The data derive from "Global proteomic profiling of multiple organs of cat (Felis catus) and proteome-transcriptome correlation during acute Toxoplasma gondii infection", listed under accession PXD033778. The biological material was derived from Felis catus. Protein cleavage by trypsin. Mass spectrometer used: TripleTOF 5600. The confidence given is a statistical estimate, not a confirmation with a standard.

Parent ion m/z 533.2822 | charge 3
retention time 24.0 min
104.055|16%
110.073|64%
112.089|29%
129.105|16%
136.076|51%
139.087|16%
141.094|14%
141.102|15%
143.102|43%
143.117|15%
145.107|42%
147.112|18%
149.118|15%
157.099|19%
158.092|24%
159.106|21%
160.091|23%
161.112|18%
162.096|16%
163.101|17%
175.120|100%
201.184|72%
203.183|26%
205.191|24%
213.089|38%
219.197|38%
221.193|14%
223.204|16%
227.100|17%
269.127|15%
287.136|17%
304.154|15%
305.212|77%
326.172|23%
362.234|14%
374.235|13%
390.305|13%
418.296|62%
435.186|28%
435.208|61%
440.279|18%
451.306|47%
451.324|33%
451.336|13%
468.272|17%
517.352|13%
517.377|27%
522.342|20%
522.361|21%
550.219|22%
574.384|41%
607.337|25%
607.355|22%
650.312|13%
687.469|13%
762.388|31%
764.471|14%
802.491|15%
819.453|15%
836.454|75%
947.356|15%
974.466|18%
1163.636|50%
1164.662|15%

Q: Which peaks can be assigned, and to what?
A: 175.120 is y1 +R, 435.208 is y3 +ME, 550.219 is y4 +D, 762.388 is y6 +LV, 974.466 is y8 +PD, 468.272 is b1 +[iTRAQ8plex]-Y, 836.454 is b4 +RPD, 1163.636 is b7 +LVD, 158.092 is y1-NH3, 287.136 is y2-NH3, 607.355 is b2-NH3, 440.279 is a1, 326.172 is int PDL, 104.055 is immonium M, 136.076 is immonium Y, 305.212 is cleaved tag

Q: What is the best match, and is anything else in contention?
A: [iTRAQ8plex]-YRPDLVDMER
Match probability: 98%